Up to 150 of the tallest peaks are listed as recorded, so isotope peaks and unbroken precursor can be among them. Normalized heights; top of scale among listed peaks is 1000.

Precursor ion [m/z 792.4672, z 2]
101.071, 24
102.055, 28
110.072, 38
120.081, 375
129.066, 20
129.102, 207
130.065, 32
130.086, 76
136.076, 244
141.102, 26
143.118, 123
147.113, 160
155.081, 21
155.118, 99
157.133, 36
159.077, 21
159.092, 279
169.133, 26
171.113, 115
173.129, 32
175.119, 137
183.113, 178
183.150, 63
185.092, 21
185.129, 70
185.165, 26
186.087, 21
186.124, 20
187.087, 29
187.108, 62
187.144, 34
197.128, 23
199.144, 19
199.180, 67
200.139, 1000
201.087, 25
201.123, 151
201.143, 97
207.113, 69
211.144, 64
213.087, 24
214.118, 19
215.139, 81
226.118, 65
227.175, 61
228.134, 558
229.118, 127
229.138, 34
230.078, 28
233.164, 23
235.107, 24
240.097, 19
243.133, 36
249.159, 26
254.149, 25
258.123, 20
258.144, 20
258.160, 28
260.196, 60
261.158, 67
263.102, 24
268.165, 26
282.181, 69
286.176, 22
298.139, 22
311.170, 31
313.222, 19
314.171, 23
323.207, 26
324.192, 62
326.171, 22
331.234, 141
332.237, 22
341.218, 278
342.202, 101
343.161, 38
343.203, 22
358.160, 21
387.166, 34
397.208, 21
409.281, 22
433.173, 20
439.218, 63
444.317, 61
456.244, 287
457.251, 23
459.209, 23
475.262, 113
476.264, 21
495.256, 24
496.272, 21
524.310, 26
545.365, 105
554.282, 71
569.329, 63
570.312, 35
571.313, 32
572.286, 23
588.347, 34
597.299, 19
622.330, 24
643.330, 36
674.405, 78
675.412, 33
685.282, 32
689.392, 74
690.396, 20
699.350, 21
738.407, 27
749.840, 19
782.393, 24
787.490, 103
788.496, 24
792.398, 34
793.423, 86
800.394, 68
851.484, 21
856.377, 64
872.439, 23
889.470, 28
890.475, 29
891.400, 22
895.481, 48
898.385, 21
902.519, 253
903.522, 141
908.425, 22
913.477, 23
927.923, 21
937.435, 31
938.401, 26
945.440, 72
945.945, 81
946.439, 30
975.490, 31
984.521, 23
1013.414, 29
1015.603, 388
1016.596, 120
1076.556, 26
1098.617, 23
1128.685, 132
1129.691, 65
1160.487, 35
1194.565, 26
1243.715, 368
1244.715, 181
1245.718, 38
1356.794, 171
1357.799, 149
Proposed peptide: NLLDILDIETIALK (0.99)
Chemical formula: C72H126N16O23 | Calculated monoisotopic mass: 1582.9182 Da | Matched intensity: 58% | Cleavages seen: 12 of 13 | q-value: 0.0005 | Neutral mass: 1582.920 Da | Stretches of unproven order: N1-L2
Peak labels: 102.055 -> immonium E; 129.102 -> y_1-H2O; 130.086 -> y_1-NH3; 147.113 -> y_1; 157.133 -> internal-IA-CO; 185.129 -> internal-IA; 187.144 -> internal-TI-CO; 197.128 -> internal-TI-H2O; 199.180 -> internal-LL-CO; 200.139 -> a_2; 201.123 -> internal-LD-CO; 201.143 -> a_2 iso1; 215.139 -> internal-TI; 227.175 -> internal-LL; 228.134 -> b_2; 229.118 -> internal-LD; 229.138 -> b_2 iso1; 243.133 -> internal-IE; 260.196 -> y_2; 268.165 -> internal-TIA-H2O; 286.176 -> internal-TIA; 313.222 -> a_3; 323.207 -> b_3-H2O; 324.192 -> b_3-NH3; 331.234 -> y_3; 332.237 -> y_3 iso1; 341.218 -> b_3; 342.202 -> internal-LLD; 343.203 -> internal-LLD iso1; 358.160 -> internal-DIE; 439.218 -> b_4-NH3; 444.317 -> y_4; 456.244 -> b_4; 457.251 -> b_4 iso1; 459.209 -> internal-DIET; 545.365 -> y_5; 569.329 -> b_5; 674.405 -> y_6; 675.412 -> y_6 iso1; 787.490 -> y_7; 788.496 -> y_7 iso1; 902.519 -> y_8; 903.522 -> y_8 iso1; 1015.603 -> y_9; 1128.685 -> y_10; 1129.691 -> y_10 iso1; 1243.715 -> y_11; 1244.715 -> y_11 iso1; 1245.718 -> y_11 iso2; 1356.794 -> y_12; 1357.799 -> y_12 iso1

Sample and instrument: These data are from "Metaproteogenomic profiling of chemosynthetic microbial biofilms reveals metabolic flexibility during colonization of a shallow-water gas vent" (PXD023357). Conditions of this sample: organism: microbial mat metagenome (Epsilon- and Gammaproteobacteria); material: filamentous microbial biofilm; setting: shallow-water marine gas vent, about 3 m depth; extract: total protein, Laemmli buffer and urea, in-gel trypsin digest; method: label-free nanoLC-MS/MS, C18, Q Exactive HF, data-dependent acquisition. Enzyme: trypsin.